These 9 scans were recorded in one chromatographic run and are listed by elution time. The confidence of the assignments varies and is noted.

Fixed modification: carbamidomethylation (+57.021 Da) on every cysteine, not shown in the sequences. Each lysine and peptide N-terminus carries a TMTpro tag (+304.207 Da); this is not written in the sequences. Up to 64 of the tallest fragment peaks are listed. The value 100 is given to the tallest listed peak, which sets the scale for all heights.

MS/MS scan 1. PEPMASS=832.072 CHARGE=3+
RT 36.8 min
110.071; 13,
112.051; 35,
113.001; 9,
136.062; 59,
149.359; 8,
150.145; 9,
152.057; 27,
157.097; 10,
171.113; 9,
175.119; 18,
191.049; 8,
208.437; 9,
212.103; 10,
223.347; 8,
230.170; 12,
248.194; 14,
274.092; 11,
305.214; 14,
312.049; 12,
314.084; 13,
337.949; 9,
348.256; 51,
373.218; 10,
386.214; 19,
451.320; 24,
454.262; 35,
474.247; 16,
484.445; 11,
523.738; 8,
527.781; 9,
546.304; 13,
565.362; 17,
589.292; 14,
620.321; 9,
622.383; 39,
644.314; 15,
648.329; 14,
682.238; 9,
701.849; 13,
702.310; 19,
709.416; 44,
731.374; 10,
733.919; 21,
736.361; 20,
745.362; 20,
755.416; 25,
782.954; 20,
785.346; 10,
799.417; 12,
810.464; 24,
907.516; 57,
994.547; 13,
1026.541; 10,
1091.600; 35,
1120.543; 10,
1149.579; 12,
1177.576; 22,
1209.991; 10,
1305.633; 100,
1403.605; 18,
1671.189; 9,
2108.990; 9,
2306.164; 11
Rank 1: RSQS[Phospho]SDTEQPSPTSGGGK
Match probability: 60%
Other contenders: RS[Phospho]QSSDTEQPSPTSGGGK - 30%; RSQSS[Phospho]DTEQPSPTSGGGK - 5%
Same sequence; the site is what is uncertain.
Interpreted peaks for the leading candidate:
110.071; 13 [unknown],
112.051; 35 [unknown],
113.001; 9 [unknown],
136.062; 59 [unknown],
149.359; 8 [unknown],
150.145; 9 [unknown],
152.057; 27 [unknown],
157.097; 10 [unknown],
171.113; 9 [unknown],
175.119; 18 [unknown],
191.049; 8 [unknown],
208.437; 9 [unknown],
212.103; 10 [unknown],
223.347; 8 [unknown],
230.170; 12 [unknown],
248.194; 14 [unknown],
274.092; 11 [unknown],
305.214; 14 [whole tag],
312.049; 12 [unknown],
314.084; 13 [unknown],
337.949; 9 [unknown],
348.256; 51 [unknown],
373.218; 10 [b4-H3PO4++],
386.214; 19 [unknown],
451.320; 24 [y1],
454.262; 35 [y7++],
474.247; 16 [b6-H3PO4++],
484.445; 11 [unknown],
523.738; 8 [unknown],
527.781; 9 [unknown],
546.304; 13 [y9++],
565.362; 17 [y3],
589.292; 14 [b8-H3PO4++],
620.321; 9 [unknown],
622.383; 39 [y4],
644.314; 15 [unknown],
648.329; 14 [unknown],
682.238; 9 [unknown],
701.849; 13 [b10-H3PO4++],
702.310; 19 [b9++],
709.416; 44 [y5],
731.374; 10 [unknown],
733.919; 21 [unknown],
736.361; 20 [unknown],
745.362; 20 [b11-H3PO4++],
755.416; 25 [unknown],
782.954; 20 [unknown],
785.346; 10 [b11-H2O++],
799.417; 12 [prec-H3PO4+++],
810.464; 24 [y6],
907.516; 57 [y7],
994.547; 13 [y8],
1026.541; 10 [unknown],
1091.600; 35 [y9],
1120.543; 10 [unknown],
1149.579; 12 [unknown],
1177.576; 22 [b8-H3PO4],
1209.991; 10 [unknown],
1305.633; 100 [b9-H3PO4],
1403.605; 18 [b9],
1671.189; 9 [unknown],
2108.990; 9 [unknown],
2306.164; 11 [unknown]

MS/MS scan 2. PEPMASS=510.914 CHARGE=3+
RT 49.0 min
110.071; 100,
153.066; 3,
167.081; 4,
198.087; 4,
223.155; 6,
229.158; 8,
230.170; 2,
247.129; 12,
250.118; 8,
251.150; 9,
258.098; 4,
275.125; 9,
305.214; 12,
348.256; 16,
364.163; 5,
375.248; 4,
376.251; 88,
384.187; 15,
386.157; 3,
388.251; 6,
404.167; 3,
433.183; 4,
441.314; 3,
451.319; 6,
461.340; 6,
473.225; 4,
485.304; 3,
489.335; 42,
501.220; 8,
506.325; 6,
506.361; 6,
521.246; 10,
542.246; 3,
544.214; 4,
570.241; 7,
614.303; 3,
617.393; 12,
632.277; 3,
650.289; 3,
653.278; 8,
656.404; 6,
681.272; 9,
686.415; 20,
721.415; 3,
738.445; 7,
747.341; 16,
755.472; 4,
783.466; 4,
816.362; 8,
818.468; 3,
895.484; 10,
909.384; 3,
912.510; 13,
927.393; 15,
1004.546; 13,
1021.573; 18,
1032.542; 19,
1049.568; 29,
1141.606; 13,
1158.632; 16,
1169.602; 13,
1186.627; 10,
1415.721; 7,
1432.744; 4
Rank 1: ALQS[Phospho]PEHHID
Match probability: 99%
Interpreted peaks:
110.071; 100 [Imm-H],
153.066; 3 [unknown],
167.081; 4 [unknown],
198.087; 4 [unknown],
223.155; 6 [internal HI-CO],
229.158; 8 [unknown],
230.170; 2 [unknown],
247.129; 12 [y2],
250.118; 8 [unknown],
251.150; 9 [internal HI],
258.098; 4 [unknown],
275.125; 9 [internal HH],
305.214; 12 [whole tag],
348.256; 16 [a1],
364.163; 5 [internal PEH],
375.248; 4 [unknown],
376.251; 88 [b1],
384.187; 15 [y3],
386.157; 3 [internal EHH-H2O],
388.251; 6 [unknown],
404.167; 3 [internal EHH],
433.183; 4 [unknown],
441.314; 3 [unknown],
451.319; 6 [unknown],
461.340; 6 [a2],
473.225; 4 [unknown],
485.304; 3 [unknown],
489.335; 42 [b2],
501.220; 8 [internal PEHH],
506.325; 6 [unknown],
506.361; 6 [unknown],
521.246; 10 [y4],
542.246; 3 [unknown],
544.214; 4 [unknown],
570.241; 7 [unknown],
614.303; 3 [internal PEHHI],
617.393; 12 [b3],
632.277; 3 [y5-H2O],
650.289; 3 [y5],
653.278; 8 [unknown],
656.404; 6 [unknown],
681.272; 9 [unknown],
686.415; 20 [b4-H3PO4],
721.415; 3 [unknown],
738.445; 7 [unknown],
747.341; 16 [y6],
755.472; 4 [unknown],
783.466; 4 [b5-H3PO4],
816.362; 8 [y7-H3PO4],
818.468; 3 [unknown],
895.484; 10 [unknown],
909.384; 3 [unknown],
912.510; 13 [b6-H3PO4],
927.393; 15 [unknown],
1004.546; 13 [unknown],
1021.573; 18 [unknown],
1032.542; 19 [unknown],
1049.568; 29 [b7-H3PO4],
1141.606; 13 [unknown],
1158.632; 16 [unknown],
1169.602; 13 [unknown],
1186.627; 10 [b8-H3PO4],
1415.721; 7 [unknown],
1432.744; 4 [unknown]

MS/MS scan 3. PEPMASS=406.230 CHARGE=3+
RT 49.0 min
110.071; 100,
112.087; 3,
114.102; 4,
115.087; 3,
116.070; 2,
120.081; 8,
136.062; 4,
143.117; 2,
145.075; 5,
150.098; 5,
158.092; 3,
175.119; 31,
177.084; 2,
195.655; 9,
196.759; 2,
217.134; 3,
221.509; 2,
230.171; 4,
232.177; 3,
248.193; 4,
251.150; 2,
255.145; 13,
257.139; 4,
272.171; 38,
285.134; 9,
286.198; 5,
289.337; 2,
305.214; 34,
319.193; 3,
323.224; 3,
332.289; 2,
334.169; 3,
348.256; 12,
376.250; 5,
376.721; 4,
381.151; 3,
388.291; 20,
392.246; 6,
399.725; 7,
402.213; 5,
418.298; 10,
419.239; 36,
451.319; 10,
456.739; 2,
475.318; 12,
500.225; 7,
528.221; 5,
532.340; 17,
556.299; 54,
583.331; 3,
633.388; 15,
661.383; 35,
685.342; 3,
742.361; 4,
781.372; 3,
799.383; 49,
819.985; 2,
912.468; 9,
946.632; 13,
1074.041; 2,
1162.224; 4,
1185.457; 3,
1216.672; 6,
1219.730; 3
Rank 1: IGGEHFPR
Match probability: 99%
Interpreted peaks:
110.071; 100 [Imm-H],
112.087; 3 [Imm-R-NH3],
114.102; 4 [unknown],
115.087; 3 [unknown],
116.070; 2 [unknown],
120.081; 8 [Imm-F],
136.062; 4 [unknown],
143.117; 2 [unknown],
145.075; 5 [unknown],
150.098; 5 [unknown],
158.092; 3 [y1-NH3],
175.119; 31 [y1],
177.084; 2 [unknown],
195.655; 9 [unknown],
196.759; 2 [unknown],
217.134; 3 [unknown],
221.509; 2 [unknown],
230.171; 4 [unknown],
232.177; 3 [unknown],
248.193; 4 [unknown],
251.150; 2 [unknown],
255.145; 13 [y2-NH3],
257.139; 4 [internal HF-CO],
272.171; 38 [y2],
285.134; 9 [internal HF],
286.198; 5 [unknown],
289.337; 2 [unknown],
305.214; 34 [whole tag],
319.193; 3 [unknown],
323.224; 3 [unknown],
332.289; 2 [unknown],
334.169; 3 [y5-H2O++],
348.256; 12 [unknown],
376.250; 5 [unknown],
376.721; 4 [unknown],
381.151; 3 [internal GGEH],
388.291; 20 [unknown],
392.246; 6 [unknown],
399.725; 7 [b5++],
402.213; 5 [y3-NH3],
418.298; 10 [b1],
419.239; 36 [y3],
451.319; 10 [unknown],
456.739; 2 [unknown],
475.318; 12 [b2],
500.225; 7 [unknown],
528.221; 5 [unknown],
532.340; 17 [b3],
556.299; 54 [y4],
583.331; 3 [unknown],
633.388; 15 [a4],
661.383; 35 [b4],
685.342; 3 [y5],
742.361; 4 [y6],
781.372; 3 [y7-H2O],
799.383; 49 [y7],
819.985; 2 [unknown],
912.468; 9 [unknown],
946.632; 13 [unknown],
1074.041; 2 [unknown],
1162.224; 4 [unknown],
1185.457; 3 [unknown],
1216.672; 6 [prec],
1219.730; 3 [unknown]

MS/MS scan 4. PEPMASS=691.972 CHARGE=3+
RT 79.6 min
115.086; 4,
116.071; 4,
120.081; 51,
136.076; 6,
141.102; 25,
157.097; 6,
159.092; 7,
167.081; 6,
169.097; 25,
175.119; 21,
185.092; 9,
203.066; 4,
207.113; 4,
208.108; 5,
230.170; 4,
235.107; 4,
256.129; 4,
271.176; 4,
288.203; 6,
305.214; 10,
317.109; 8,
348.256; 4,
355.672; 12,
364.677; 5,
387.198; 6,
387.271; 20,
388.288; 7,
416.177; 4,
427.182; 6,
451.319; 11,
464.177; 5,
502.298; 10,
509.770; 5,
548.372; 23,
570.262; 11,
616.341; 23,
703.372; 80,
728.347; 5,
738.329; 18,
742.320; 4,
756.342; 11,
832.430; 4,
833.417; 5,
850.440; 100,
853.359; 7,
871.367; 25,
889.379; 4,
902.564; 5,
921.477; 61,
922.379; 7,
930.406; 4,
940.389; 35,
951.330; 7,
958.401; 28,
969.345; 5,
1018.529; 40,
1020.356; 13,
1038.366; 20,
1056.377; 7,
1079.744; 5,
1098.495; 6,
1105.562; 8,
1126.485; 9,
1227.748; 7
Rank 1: NS[Phospho]WDS[Phospho]PAFSNDVIR selected as M+2
Match probability: 90%
Interpreted peaks:
115.086; 4 [unknown],
116.071; 4 [unknown],
120.081; 51 [Imm-F],
136.076; 6 [unknown],
141.102; 25 [internal PA-CO],
157.097; 6 [unknown],
159.092; 7 [Imm-W],
167.081; 6 [unknown],
169.097; 25 [internal PA],
175.119; 21 [y1],
185.092; 9 [unknown],
203.066; 4 [unknown],
207.113; 4 [internal FS-CO],
208.108; 5 [unknown],
230.170; 4 [unknown],
235.107; 4 [internal FS],
256.129; 4 [unknown],
271.176; 4 [y2-NH3],
288.203; 6 [y2],
305.214; 10 [whole tag],
317.109; 8 [internal SND],
348.256; 4 [unknown],
355.672; 12 [unknown],
364.677; 5 [unknown],
387.198; 6 [unknown],
387.271; 20 [y3],
388.288; 7 [unknown],
416.177; 4 [internal SNDV],
427.182; 6 [unknown],
451.319; 11 [unknown],
464.177; 5 [internal FSND],
502.298; 10 [y4],
509.770; 5 [y9++],
548.372; 23 [unknown],
570.262; 11 [unknown],
616.341; 23 [y5],
703.372; 80 [y6],
728.347; 5 [unknown],
738.329; 18 [unknown],
742.320; 4 [unknown],
756.342; 11 [unknown],
832.430; 4 [y7-H2O],
833.417; 5 [y7-NH3],
850.440; 100 [y7],
853.359; 7 [unknown],
871.367; 25 [unknown],
889.379; 4 [unknown],
902.564; 5 [unknown],
921.477; 61 [y8],
922.379; 7 [unknown],
930.406; 4 [unknown],
940.389; 35 [unknown],
951.330; 7 [unknown],
958.401; 28 [unknown],
969.345; 5 [unknown],
1018.529; 40 [y9],
1020.356; 13 [unknown],
1038.366; 20 [unknown],
1056.377; 7 [unknown],
1079.744; 5 [unknown],
1098.495; 6 [unknown],
1105.562; 8 [unknown],
1126.485; 9 [unknown],
1227.748; 7 [unknown]

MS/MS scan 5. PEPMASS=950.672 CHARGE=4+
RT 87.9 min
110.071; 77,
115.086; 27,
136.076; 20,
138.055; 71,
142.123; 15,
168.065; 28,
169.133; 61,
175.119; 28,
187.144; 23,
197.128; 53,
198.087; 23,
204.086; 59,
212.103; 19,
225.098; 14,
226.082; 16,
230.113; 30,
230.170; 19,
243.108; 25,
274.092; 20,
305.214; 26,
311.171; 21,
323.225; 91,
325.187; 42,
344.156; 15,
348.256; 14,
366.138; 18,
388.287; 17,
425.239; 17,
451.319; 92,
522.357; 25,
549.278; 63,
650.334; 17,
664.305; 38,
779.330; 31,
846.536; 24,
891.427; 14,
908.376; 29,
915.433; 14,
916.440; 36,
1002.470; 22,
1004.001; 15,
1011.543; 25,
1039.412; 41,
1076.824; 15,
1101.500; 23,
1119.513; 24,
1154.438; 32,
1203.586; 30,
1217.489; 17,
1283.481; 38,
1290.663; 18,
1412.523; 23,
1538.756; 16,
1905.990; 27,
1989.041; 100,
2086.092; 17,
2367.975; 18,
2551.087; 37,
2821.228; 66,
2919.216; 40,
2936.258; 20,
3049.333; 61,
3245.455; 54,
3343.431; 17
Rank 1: IT[Phospho]QNPVIN[Deamidated]GNVALSDGHSNAEEDMEDDTSWR
Match probability: 65%
Other contenders: IT[Phospho]QN[Deamidated]PVINGNVALSDGHSNAEEDMEDDTSWR - 10%; IT[Phospho]QNPVINGN[Deamidated]VALSDGHSNAEEDMEDDTSWR - 5%
Interpreted peaks for the leading candidate:
110.071; 77 [Imm-H],
115.086; 27 [unknown],
136.076; 20 [unknown],
138.055; 71 [unknown],
142.123; 15 [unknown],
168.065; 28 [unknown],
169.133; 61 [unknown],
175.119; 28 [y1],
187.144; 23 [unknown],
197.128; 53 [unknown],
198.087; 23 [unknown],
204.086; 59 [unknown],
212.103; 19 [unknown],
225.098; 14 [unknown],
226.082; 16 [unknown],
230.113; 30 [unknown],
230.170; 19 [unknown],
243.108; 25 [unknown],
274.092; 20 [unknown],
305.214; 26 [whole tag],
311.171; 21 [unknown],
323.225; 91 [unknown],
325.187; 42 [unknown],
344.156; 15 [unknown],
348.256; 14 [unknown],
366.138; 18 [unknown],
388.287; 17 [unknown],
425.239; 17 [unknown],
451.319; 92 [unknown],
522.357; 25 [unknown],
549.278; 63 [y4],
650.334; 17 [unknown],
664.305; 38 [y5],
779.330; 31 [y6],
846.536; 24 [unknown],
891.427; 14 [unknown],
908.376; 29 [y7],
915.433; 14 [unknown],
916.440; 36 [unknown],
1002.470; 22 [unknown],
1004.001; 15 [unknown],
1011.543; 25 [unknown],
1039.412; 41 [y8],
1076.824; 15 [unknown],
1101.500; 23 [unknown],
1119.513; 24 [unknown],
1154.438; 32 [y9],
1203.586; 30 [unknown],
1217.489; 17 [unknown],
1283.481; 38 [y10],
1290.663; 18 [unknown],
1412.523; 23 [y11],
1538.756; 16 [unknown],
1905.990; 27 [unknown],
1989.041; 100 [unknown],
2086.092; 17 [unknown],
2367.975; 18 [unknown],
2551.087; 37 [unknown],
2821.228; 66 [unknown],
2919.216; 40 [unknown],
2936.258; 20 [unknown],
3049.333; 61 [unknown],
3245.455; 54 [unknown],
3343.431; 17 [unknown]

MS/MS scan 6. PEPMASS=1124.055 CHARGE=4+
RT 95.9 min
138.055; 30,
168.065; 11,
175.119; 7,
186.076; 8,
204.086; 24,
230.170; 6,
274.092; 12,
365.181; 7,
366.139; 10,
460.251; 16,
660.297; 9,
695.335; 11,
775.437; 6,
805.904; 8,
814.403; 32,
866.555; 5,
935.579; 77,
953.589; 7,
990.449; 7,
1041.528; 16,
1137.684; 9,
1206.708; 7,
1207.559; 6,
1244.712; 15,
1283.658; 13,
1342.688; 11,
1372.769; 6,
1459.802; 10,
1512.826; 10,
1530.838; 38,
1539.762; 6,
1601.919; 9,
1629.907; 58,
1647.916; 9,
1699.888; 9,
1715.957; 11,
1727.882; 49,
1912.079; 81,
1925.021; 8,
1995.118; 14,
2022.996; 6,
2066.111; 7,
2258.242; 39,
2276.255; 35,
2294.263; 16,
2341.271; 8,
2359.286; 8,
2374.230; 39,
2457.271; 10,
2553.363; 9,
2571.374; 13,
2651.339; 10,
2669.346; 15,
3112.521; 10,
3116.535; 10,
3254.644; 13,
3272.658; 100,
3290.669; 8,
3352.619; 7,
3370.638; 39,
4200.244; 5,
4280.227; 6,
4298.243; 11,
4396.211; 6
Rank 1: EKS[Phospho]PPDQSAVPNT[Phospho]PPST[Phospho]PVKLEGGLPQEPTSR
Match probability: 80%
Other contenders: EKSPPDQS[Phospho]AVPNT[Phospho]PPST[Phospho]PVKLEGGLPQEPTSR - 10%; EKS[Phospho]PPDQSAVPNT[Phospho]PPS[Phospho]TPVKLEGGLPQEPTSR - 5%
Same sequence; the site is what is uncertain.
Interpreted peaks for the leading candidate:
138.055; 30 [unknown],
168.065; 11 [unknown],
175.119; 7 [y1],
186.076; 8 [unknown],
204.086; 24 [unknown],
230.170; 6 [unknown],
274.092; 12 [unknown],
365.181; 7 [unknown],
366.139; 10 [unknown],
460.251; 16 [y4],
660.297; 9 [unknown],
695.335; 11 [unknown],
775.437; 6 [unknown],
805.904; 8 [b9-H2O++],
814.403; 32 [y7],
866.555; 5 [b2],
935.579; 77 [b3-H3PO4],
953.589; 7 [unknown],
990.449; 7 [unknown],
1041.528; 16 [y10],
1137.684; 9 [unknown],
1206.708; 7 [unknown],
1207.559; 6 [unknown],
1244.712; 15 [b6-H3PO4],
1283.658; 13 [y12],
1342.688; 11 [b6],
1372.769; 6 [b7-H3PO4],
1459.802; 10 [b8-H3PO4],
1512.826; 10 [unknown],
1530.838; 38 [b9-H3PO4],
1539.762; 6 [b8-H2O],
1601.919; 9 [unknown],
1629.907; 58 [b10-H3PO4],
1647.916; 9 [unknown],
1699.888; 9 [a10],
1715.957; 11 [y13],
1727.882; 49 [b10],
1912.079; 81 [y15],
1925.021; 8 [unknown],
1995.118; 14 [y16-H3PO4],
2022.996; 6 [unknown],
2066.111; 7 [unknown],
2258.242; 39 [unknown],
2276.255; 35 [y19-H3PO4],
2294.263; 16 [unknown],
2341.271; 8 [unknown],
2359.286; 8 [unknown],
2374.230; 39 [y19],
2457.271; 10 [y20-H3PO4],
2553.363; 9 [unknown],
2571.374; 13 [unknown],
2651.339; 10 [unknown],
2669.346; 15 [unknown],
3112.521; 10 [unknown],
3116.535; 10 [unknown],
3254.644; 13 [unknown],
3272.658; 100 [unknown],
3290.669; 8 [unknown],
3352.619; 7 [unknown],
3370.638; 39 [unknown],
4200.244; 5 [unknown],
4280.227; 6 [unknown],
4298.243; 11 [unknown],
4396.211; 6 [unknown]

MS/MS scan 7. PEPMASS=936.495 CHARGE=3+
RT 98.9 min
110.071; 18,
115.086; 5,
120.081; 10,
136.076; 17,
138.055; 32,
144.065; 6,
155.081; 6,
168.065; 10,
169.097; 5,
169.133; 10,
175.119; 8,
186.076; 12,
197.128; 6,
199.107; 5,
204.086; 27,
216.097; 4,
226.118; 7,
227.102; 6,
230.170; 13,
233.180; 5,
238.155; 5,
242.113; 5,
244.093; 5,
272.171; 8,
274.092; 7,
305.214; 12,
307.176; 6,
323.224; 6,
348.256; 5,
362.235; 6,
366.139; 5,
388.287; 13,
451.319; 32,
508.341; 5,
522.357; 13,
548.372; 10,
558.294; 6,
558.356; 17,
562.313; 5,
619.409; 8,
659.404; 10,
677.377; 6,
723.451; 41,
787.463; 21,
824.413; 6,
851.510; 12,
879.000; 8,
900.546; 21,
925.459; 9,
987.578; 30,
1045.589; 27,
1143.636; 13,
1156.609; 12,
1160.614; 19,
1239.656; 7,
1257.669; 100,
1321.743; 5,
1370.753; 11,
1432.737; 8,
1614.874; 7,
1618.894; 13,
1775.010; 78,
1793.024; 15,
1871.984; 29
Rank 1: GPVTQLSS[Phospho]SPVLPN[Deamidated]GHQPLLQPR
Match probability: 90%
Interpreted peaks:
110.071; 18 [Imm-H],
115.086; 5 [unknown],
120.081; 10 [unknown],
136.076; 17 [unknown],
138.055; 32 [unknown],
144.065; 6 [unknown],
155.081; 6 [unknown],
168.065; 10 [unknown],
169.097; 5 [unknown],
169.133; 10 [internal PV-CO],
175.119; 8 [y1],
186.076; 12 [unknown],
197.128; 6 [internal PV],
199.107; 5 [unknown],
204.086; 27 [unknown],
216.097; 4 [unknown],
226.118; 7 [internal QP],
227.102; 6 [unknown],
230.170; 13 [unknown],
233.180; 5 [unknown],
238.155; 5 [unknown],
242.113; 5 [unknown],
244.093; 5 [unknown],
272.171; 8 [y2],
274.092; 7 [unknown],
305.214; 12 [whole tag],
307.176; 6 [unknown],
323.224; 6 [unknown],
348.256; 5 [unknown],
362.235; 6 [b1],
366.139; 5 [unknown],
388.287; 13 [unknown],
451.319; 32 [unknown],
508.341; 5 [unknown],
522.357; 13 [unknown],
548.372; 10 [unknown],
558.294; 6 [unknown],
558.356; 17 [b3],
562.313; 5 [unknown],
619.409; 8 [unknown],
659.404; 10 [b4],
677.377; 6 [unknown],
723.451; 41 [y6],
787.463; 21 [b5],
824.413; 6 [unknown],
851.510; 12 [y7],
879.000; 8 [unknown],
900.546; 21 [b6],
925.459; 9 [unknown],
987.578; 30 [b7],
1045.589; 27 [y9],
1143.636; 13 [b9-H3PO4],
1156.609; 12 [unknown],
1160.614; 19 [y10],
1239.656; 7 [unknown],
1257.669; 100 [y11],
1321.743; 5 [unknown],
1370.753; 11 [y12],
1432.737; 8 [unknown],
1614.874; 7 [unknown],
1618.894; 13 [unknown],
1775.010; 78 [unknown],
1793.024; 15 [unknown],
1871.984; 29 [unknown]

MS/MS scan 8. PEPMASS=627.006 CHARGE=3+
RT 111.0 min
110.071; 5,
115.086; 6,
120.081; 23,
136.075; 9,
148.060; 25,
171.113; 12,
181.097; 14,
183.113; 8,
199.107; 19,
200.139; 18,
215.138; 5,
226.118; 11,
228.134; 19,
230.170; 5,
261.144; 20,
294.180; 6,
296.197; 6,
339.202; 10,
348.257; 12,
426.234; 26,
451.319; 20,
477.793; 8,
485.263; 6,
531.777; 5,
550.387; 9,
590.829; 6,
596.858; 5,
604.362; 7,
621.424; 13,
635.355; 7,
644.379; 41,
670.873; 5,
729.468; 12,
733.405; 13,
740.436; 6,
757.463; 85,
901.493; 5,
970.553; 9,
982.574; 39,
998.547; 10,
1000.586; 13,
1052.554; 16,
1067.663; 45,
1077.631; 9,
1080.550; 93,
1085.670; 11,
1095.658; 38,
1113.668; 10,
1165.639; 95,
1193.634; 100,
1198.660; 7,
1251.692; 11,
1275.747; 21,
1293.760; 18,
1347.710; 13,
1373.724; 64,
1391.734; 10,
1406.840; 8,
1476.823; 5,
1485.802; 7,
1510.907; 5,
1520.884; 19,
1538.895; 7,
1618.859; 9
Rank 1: RNS[Phospho]LPQIPTLNLE
Match probability: 99%
Interpreted peaks:
110.071; 5 [unknown],
115.086; 6 [unknown],
120.081; 23 [unknown],
136.075; 9 [unknown],
148.060; 25 [y1],
171.113; 12 [internal PT-CO],
181.097; 14 [internal PT-H2O],
183.113; 8 [unknown],
199.107; 19 [internal PT],
200.139; 18 [internal LN-CO],
215.138; 5 [internal TL],
226.118; 11 [internal PQ],
228.134; 19 [internal LN],
230.170; 5 [unknown],
261.144; 20 [y2],
294.180; 6 [unknown],
296.197; 6 [unknown],
339.202; 10 [internal LPQ],
348.257; 12 [unknown],
426.234; 26 [internal PTLN],
451.319; 20 [unknown],
477.793; 8 [unknown],
485.263; 6 [unknown],
531.777; 5 [b6-H2O++],
550.387; 9 [unknown],
590.829; 6 [unknown],
596.858; 5 [b8-H3PO4++],
604.362; 7 [unknown],
621.424; 13 [unknown],
635.355; 7 [unknown],
644.379; 41 [b3-H3PO4],
670.873; 5 [unknown],
729.468; 12 [unknown],
733.405; 13 [unknown],
740.436; 6 [unknown],
757.463; 85 [b4-H3PO4],
901.493; 5 [unknown],
970.553; 9 [unknown],
982.574; 39 [b6-H3PO4],
998.547; 10 [unknown],
1000.586; 13 [unknown],
1052.554; 16 [a6],
1067.663; 45 [unknown],
1077.631; 9 [unknown],
1080.550; 93 [b6],
1085.670; 11 [unknown],
1095.658; 38 [b7-H3PO4],
1113.668; 10 [unknown],
1165.639; 95 [a7],
1193.634; 100 [b7],
1198.660; 7 [unknown],
1251.692; 11 [unknown],
1275.747; 21 [unknown],
1293.760; 18 [b9-H3PO4],
1347.710; 13 [unknown],
1373.724; 64 [b9-H2O],
1391.734; 10 [b9],
1406.840; 8 [b10-H3PO4],
1476.823; 5 [unknown],
1485.802; 7 [unknown],
1510.907; 5 [unknown],
1520.884; 19 [b11-H3PO4],
1538.895; 7 [unknown],
1618.859; 9 [b11]

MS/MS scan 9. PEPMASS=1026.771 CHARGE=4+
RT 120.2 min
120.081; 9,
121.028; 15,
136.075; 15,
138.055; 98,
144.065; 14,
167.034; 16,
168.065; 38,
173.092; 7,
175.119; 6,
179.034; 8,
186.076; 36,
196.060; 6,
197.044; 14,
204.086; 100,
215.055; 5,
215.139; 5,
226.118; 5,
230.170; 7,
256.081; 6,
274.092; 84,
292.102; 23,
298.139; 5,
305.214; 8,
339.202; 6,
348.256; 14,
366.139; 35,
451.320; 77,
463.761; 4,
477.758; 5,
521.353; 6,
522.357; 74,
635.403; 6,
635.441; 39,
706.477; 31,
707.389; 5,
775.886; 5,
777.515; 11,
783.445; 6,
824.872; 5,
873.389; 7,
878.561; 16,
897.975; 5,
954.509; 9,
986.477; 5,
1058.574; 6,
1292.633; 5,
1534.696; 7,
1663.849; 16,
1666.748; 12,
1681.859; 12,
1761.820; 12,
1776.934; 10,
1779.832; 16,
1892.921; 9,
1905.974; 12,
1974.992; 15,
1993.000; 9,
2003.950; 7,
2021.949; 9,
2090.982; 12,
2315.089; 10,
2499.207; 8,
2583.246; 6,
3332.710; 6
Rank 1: RLS[Phospho]NVSS[Phospho]SGSINLLES[Phospho]PQLATLAEDVTAALAK
Match probability: 25%
Other contenders: RLS[Phospho]NVS[Phospho]SSGSINLLES[Phospho]PQLATLAEDVTAALAK - 25%; RLS[Phospho]NVSSS[Phospho]GSINLLES[Phospho]PQLATLAEDVTAALAK - 20%; RLS[Phospho]NVSSSGS[Phospho]INLLES[Phospho]PQLATLAEDVTAALAK - 10%
Same sequence; the site is what is uncertain.
Interpreted peaks for the leading candidate:
120.081; 9 [unknown],
121.028; 15 [unknown],
136.075; 15 [unknown],
138.055; 98 [unknown],
144.065; 14 [unknown],
167.034; 16 [unknown],
168.065; 38 [unknown],
173.092; 7 [unknown],
175.119; 6 [unknown],
179.034; 8 [unknown],
186.076; 36 [unknown],
196.060; 6 [unknown],
197.044; 14 [unknown],
204.086; 100 [unknown],
215.055; 5 [unknown],
215.139; 5 [unknown],
226.118; 5 [unknown],
230.170; 7 [unknown],
256.081; 6 [unknown],
274.092; 84 [unknown],
292.102; 23 [unknown],
298.139; 5 [unknown],
305.214; 8 [whole tag],
339.202; 6 [internal PQL],
348.256; 14 [unknown],
366.139; 35 [unknown],
451.320; 77 [y1],
463.761; 4 [unknown],
477.758; 5 [b5++],
521.353; 6 [unknown],
522.357; 74 [y2],
635.403; 6 [unknown],
635.441; 39 [y3],
706.477; 31 [y4],
707.389; 5 [unknown],
775.886; 5 [unknown],
777.515; 11 [y5],
783.445; 6 [unknown],
824.872; 5 [b12-H2O++],
873.389; 7 [unknown],
878.561; 16 [y6],
897.975; 5 [b14-H3PO4++],
954.509; 9 [b5],
986.477; 5 [unknown],
1058.574; 6 [unknown],
1292.633; 5 [unknown],
1534.696; 7 [b11-H2O],
1663.849; 16 [unknown],
1666.748; 12 [b12],
1681.859; 12 [b13-H3PO4],
1761.820; 12 [b13-H2O],
1776.934; 10 [unknown],
1779.832; 16 [b13],
1892.921; 9 [b14],
1905.974; 12 [unknown],
1974.992; 15 [unknown],
1993.000; 9 [unknown],
2003.950; 7 [b15-H2O],
2021.949; 9 [b15],
2090.982; 12 [b16-H3PO4],
2315.089; 10 [unknown],
2499.207; 8 [unknown],
2583.246; 6 [unknown],
3332.710; 6 [unknown]

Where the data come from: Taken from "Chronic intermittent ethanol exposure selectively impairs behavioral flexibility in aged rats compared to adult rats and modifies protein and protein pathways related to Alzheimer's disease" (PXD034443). The sample under study is from Rattus norvegicus. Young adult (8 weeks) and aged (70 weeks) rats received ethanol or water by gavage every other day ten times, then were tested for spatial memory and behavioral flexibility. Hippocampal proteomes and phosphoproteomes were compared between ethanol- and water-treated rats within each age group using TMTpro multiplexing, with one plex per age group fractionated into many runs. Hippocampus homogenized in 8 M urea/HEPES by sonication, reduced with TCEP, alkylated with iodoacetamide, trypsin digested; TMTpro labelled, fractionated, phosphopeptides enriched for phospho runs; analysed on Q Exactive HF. Digestion: trypsin. Acquired on Q Exactive HF.